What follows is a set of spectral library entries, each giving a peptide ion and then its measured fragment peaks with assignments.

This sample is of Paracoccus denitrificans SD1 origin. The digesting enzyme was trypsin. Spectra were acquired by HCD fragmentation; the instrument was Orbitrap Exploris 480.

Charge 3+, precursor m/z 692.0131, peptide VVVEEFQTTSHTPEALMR
	171.149[100.00%] (a2)
	175.119[10.39%] (y1)
	199.144[70.80%] (b2)
	201.123[12.48%] (int VE-CO)
	204.134[2.55%]
	215.103[1.48%]
	229.118[16.20%] (int VE)
	253.191[2.93%]
	259.093[4.13%] (int EE)
	272.172[3.33%]
	276.134[5.69%] (int FQ)
	278.113[4.47%]
	298.212[7.83%] (b3)
	306.159[2.77%] (y2)
	328.187[3.69%] (int VVE)
	358.161[10.83%] (int VEE)
	377.181[9.67%] (int FQT)
	405.176[2.67%] (int EFQ)
	419.243[2.74%] (y3)
	457.228[2.80%] (int VVEE)
	477.233[2.80%]
	490.277[10.85%] (y4)
	505.229[4.52%] (int VEEF)
	529.250[1.55%]
	534.221[1.57%] (int EEFQ)
	555.335[1.57%]
	571.783[4.23%] (y10^2+)
	622.308[12.29%] (y11^2+)
	633.285[1.40%]
	668.823[2.43%]
	669.327[2.51%]
	677.334[7.33%] (y12-H2O^2+)
	677.827[10.83%] (y12-NH3^2+)
	686.340[6.71%] (y12^2+)
	702.401[3.42%]
	716.376[43.09%] (y6)
	750.868[3.19%] (y13-H2O^2+)
	751.366[3.84%] (y13-NH3^2+)
	759.872[26.68%] (y13^2+)
	806.385[1.42%]
	815.391[9.38%] (y14-H2O^2+)
	817.424[22.29%] (y7)
	824.394[26.59%] (y14^2+)
	870.898[3.63%]
	871.390[5.55%]
	879.908[21.00%] (y15-H2O^2+)
	888.736[1.49%]
	888.914[46.02%] (y15^2+)
	916.480[2.83%]
	920.441[3.89%]
	929.442[15.84%] (y16-H2O^2+)
	932.417[2.59%]
	938.449[88.92%] (y16^2+)
	954.479[16.88%] (y8)
	955.494[6.32%]
	987.981[9.91%] (y17^2+)
	1041.513[20.96%] (y9)
	1059.482[2.94%]
	1061.448[2.66%]
	1132.521[2.38%]
	1142.562[16.94%] (y10)
	1160.523[7.99%]
	1243.609[21.41%] (y11)
	1371.679[7.18%] (y12)
Reliability: 99%

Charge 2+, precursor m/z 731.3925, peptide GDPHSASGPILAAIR
	110.071[14.58%] (immonium H)
	115.087[7.61%]
	117.292[3.55%]
	120.081[6.21%]
	129.102[17.20%]
	130.086[6.74%]
	136.076[9.92%]
	143.081[15.88%]
	147.113[10.25%]
	157.134[3.34%]
	166.062[10.90%]
	169.097[9.44%]
	175.119[16.66%] (y1)
	197.129[6.00%]
	199.180[6.81%]
	200.103[13.16%]
	207.125[13.40%] (int PH-CO)
	215.139[19.24%]
	218.150[3.71%]
	225.099[3.41%] (int HS)
	226.120[6.63%]
	235.120[70.61%] (int PH)
	243.109[3.73%]
	243.134[6.91%]
	263.104[3.45%]
	270.156[31.69%]
	271.139[29.69%]
	293.113[3.76%]
	297.155[15.34%]
	314.182[15.55%]
	322.151[6.07%] (int PHS)
	342.177[21.08%]
	368.191[7.91%]
	379.172[12.40%] (a4)
	385.220[7.92%]
	392.145[7.01%]
	407.167[14.48%] (b4)
	413.213[22.52%]
	455.261[6.17%]
	547.224[6.70%] (b6-H2O)
	587.843[12.27%] (y12-H2O^2+)
	596.842[28.49%] (y12^2+)
	601.836[23.30%]
	606.323[7.57%]
	636.365[36.67%] (y13-H2O^2+)
	645.369[98.05%] (y13^2+)
	721.355[10.06%]
	722.386[11.42%] (precursor-H2O^2+)
	753.498[8.62%] (y7)
	810.515[19.06%] (y8)
	812.420[5.67%]
	834.440[13.24%]
	871.488[15.54%]
	876.419[16.30%]
	897.553[35.91%] (y9)
	935.484[36.21%]
	956.444[3.74%]
	968.589[34.23%] (y10)
	984.560[9.09%]
	1037.603[9.36%] (y11-H2O)
	1048.575[17.32%]
	1055.620[100.00%] (y11)
	1119.609[15.06%]
	1192.682[11.24%] (y12)
Reliability: 99%

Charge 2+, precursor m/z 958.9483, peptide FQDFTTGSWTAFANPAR
	142.071[4.35%]
	142.182[3.06%]
	153.299[3.79%]
	165.102[49.54%]
	175.119[16.83%] (y1)
	221.129[3.35%] (int FT-CO)
	231.113[7.40%] (int FT-H2O)
	235.107[5.83%] (int DF-CO)
	242.081[5.01%]
	244.092[23.94%] (int QD)
	248.139[4.54%] (a2)
	249.123[4.73%] (int FT)
	259.108[21.53%] (b2-NH3)
	263.103[7.45%] (int DF)
	276.134[63.13%] (b2)
	326.182[5.83%] (y3-NH3)
	332.159[6.12%]
	343.209[54.05%] (y3)
	346.140[9.02%] (int DFT-H2O)
	356.124[3.92%]
	364.149[8.48%] (int DFT)
	374.134[18.26%] (b3-NH3)
	391.161[93.41%] (b3)
	429.180[3.56%]
	440.227[4.41%] (y4-NH3)
	447.187[9.00%]
	457.172[5.93%]
	457.251[31.96%] (y4)
	474.198[8.30%]
	475.188[4.79%]
	492.209[6.18%] (int QDFT)
	493.209[8.25%]
	510.233[15.34%] (a4)
	521.205[3.73%] (b4-NH3)
	528.289[31.84%] (y5)
	538.230[8.30%] (b4)
	540.212[3.43%]
	558.222[3.94%]
	576.244[3.92%]
	593.269[3.63%]
	594.260[3.96%]
	604.241[3.29%]
	621.265[4.39%] (b5-H2O)
	639.276[4.55%] (b5)
	675.357[36.57%] (y6)
	704.303[4.67%]
	722.310[6.48%] (b6-H2O)
	746.393[40.19%] (y7)
	847.442[57.08%] (y8)
	866.373[4.41%] (b8-H2O)
	876.412[3.40%] (y16-H2O^2+)
	1033.520[50.00%] (y9)
	1120.554[39.18%] (y10)
	1159.574[4.38%] (y11-H2O)
	1177.575[100.00%] (y11)
	1260.607[6.68%] (y12-H2O)
	1278.623[90.62%] (y12)
	1335.660[3.94%]
	1343.647[5.00%]
	1361.665[4.93%] (y13-H2O)
	1379.670[75.39%] (y13)
	1526.737[25.98%] (y14)
	1623.751[5.71%] (y15-H2O)
	1641.768[57.76%] (y15)
Reliability: 99%

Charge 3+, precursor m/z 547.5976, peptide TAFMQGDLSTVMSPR
	115.087[1.60%]
	120.081[32.50%] (immonium F)
	129.102[8.37%]
	130.065[1.41%]
	133.086[2.85%]
	136.076[4.84%]
	143.118[3.32%]
	145.097[32.54%] (a2)
	149.074[3.05%]
	153.066[3.74%]
	155.118[3.31%]
	159.092[5.75%]
	171.077[1.51%] (int ST-H2O)
	173.092[24.71%] (b2)
	173.129[12.99%] (int LS-CO)
	175.119[11.49%] (y1)
	183.113[1.56%] (int LS-H2O)
	183.149[1.48%]
	189.087[1.62%] (int ST)
	201.123[7.62%] (int LS)
	203.119[9.13%] (int VM-CO)
	231.116[1.60%] (int VM)
	245.626[2.71%] (y4^2+)
	251.122[13.23%] (int FM-CO)
	255.145[15.06%] (y2-NH3)
	260.106[6.22%] (int MQ)
	270.145[1.67%]
	272.172[9.62%] (y2)
	275.138[4.04%]
	279.116[4.54%] (int FM)
	283.105[1.62%]
	295.161[2.42%] (y5^2+)
	301.114[9.98%] (int QGD)
	320.161[22.89%] (b3)
	342.178[3.77%] (y3-NH3)
	359.204[32.69%] (y3)
	397.174[3.01%]
	407.175[4.54%] (int FMQ)
	432.154[8.17%] (int MQGD)
	451.202[4.00%] (b4)
	472.233[5.27%] (y4-H2O)
	473.220[2.80%] (y4-NH3)
	490.244[100.00%] (y4)
	568.780[3.62%]
	569.281[4.14%]
	577.788[1.57%]
	579.228[4.79%]
	586.792[3.14%] (y11-H2O^2+)
	589.313[39.21%] (y5)
	621.277[2.54%]
	690.360[31.76%] (y6)
	708.322[3.22%]
	713.421[3.12%]
	741.371[26.76%]
	751.307[15.84%] (b7)
	759.384[2.78%] (y7-H2O)
	777.392[24.04%] (y7)
	779.380[1.54%]
	846.378[3.46%] (b8-H2O)
	854.452[3.11%]
	864.394[4.25%] (b8)
	890.472[3.28%] (y8)
	1026.508[5.98%]
	1062.525[6.20%] (y10)
Reliability: 99%